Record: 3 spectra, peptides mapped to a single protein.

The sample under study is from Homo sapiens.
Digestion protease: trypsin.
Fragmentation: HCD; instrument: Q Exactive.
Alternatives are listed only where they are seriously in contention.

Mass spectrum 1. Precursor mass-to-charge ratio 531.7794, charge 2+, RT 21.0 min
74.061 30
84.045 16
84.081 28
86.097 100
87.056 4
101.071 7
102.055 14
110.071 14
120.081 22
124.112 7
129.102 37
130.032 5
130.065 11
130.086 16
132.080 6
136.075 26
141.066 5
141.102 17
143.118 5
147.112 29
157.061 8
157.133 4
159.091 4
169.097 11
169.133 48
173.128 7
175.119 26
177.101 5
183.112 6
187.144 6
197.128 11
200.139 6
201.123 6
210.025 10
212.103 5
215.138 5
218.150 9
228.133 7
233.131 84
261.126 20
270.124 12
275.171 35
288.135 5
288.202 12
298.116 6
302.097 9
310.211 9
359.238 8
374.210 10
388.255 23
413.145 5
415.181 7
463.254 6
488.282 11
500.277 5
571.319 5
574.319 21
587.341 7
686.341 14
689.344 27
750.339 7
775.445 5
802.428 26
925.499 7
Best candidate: M(ox)LLDGEIGAK (very strong)
Ions assigned: L/I immonium 86.097; a2 233.131; y1-H2O 129.102; y3 275.171; y1 147.112; K-NH3 immonium 84.081; y7 689.344; y8 802.428; y4 388.255; y6 574.319; b2 261.126; E-H2O immonium 84.045; y1-NH3 130.086; E immonium 102.055; b2-CH4SO 197.128; b3 374.210; b3-CH4SO 310.211; int DGE 302.097; y2 218.150; int LDGE 415.181; y2-H2O 200.139; y2-NH3 201.123

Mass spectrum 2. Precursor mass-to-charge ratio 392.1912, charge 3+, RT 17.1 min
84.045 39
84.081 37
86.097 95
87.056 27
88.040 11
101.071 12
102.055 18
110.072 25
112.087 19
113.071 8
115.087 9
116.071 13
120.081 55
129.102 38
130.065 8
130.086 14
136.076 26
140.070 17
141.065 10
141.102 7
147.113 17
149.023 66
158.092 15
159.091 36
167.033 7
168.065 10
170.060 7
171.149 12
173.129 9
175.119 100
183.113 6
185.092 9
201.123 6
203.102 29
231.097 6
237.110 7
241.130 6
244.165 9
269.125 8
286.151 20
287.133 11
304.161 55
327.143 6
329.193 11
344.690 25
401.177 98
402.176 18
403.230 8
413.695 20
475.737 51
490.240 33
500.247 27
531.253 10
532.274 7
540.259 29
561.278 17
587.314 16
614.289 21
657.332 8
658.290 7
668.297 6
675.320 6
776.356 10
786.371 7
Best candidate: REDVNAWER (very strong)
Ions assigned: y1 175.119; b3 401.177; y2 304.161; E-H2O immonium 84.045; W immonium 159.091; y3 490.240; N immonium 87.056; b4 500.247; b5 614.289; b2 286.151; R-NH3 immonium 112.087; E immonium 102.055; y4 561.278; y1-NH3 158.092; y2-NH3 287.133; D immonium 88.040; b2-NH3 269.125; y5-NH3 658.290; y3-NH3^2 237.110; b6-NH3 668.297; y5 675.320

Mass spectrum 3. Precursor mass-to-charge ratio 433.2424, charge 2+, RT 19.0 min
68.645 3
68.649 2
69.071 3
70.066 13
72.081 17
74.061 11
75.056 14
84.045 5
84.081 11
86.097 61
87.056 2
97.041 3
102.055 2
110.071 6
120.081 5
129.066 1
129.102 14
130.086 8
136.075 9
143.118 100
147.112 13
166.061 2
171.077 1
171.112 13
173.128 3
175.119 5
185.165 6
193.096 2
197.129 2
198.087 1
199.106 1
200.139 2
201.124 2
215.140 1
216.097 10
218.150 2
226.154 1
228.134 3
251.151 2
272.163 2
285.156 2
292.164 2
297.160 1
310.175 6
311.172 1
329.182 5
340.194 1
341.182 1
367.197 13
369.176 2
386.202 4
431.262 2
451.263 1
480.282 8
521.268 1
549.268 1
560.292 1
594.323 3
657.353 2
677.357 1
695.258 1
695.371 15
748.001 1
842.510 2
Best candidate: GITNLGYK (very strong)
Ions assigned: a2 143.118; L/I immonium 86.097; y6 695.371; y1-H2O 129.102; y3 367.197; b2 171.112; y1 147.112; K-NH3 immonium 84.081; T immonium 74.061; int TN 216.097; Y immonium 136.075; y1-NH3 130.086; y4 480.282; y2 310.175; int ITN 329.182; b4 386.202; int NL 228.134; y5 594.323; b4-NH3 369.176; N immonium 87.056; int IT-H2O 197.129; int NLG 285.156; int NL-CO 200.139; b3 272.163; y2-H2O 292.164; int TN-H2O 198.087; int ITN-H2O 311.172; int IT 215.140; y6-H2O 677.357

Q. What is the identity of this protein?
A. Alpha-aminoadipic semialdehyde synthase, mitochondrial (AASS, Q9UDR5).

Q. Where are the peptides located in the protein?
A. REDVNAWER (30-38), GITNLGYK (49-56), MLLDGEIGAK (884-893).

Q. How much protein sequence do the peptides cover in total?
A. 27 of 926 residues (3%).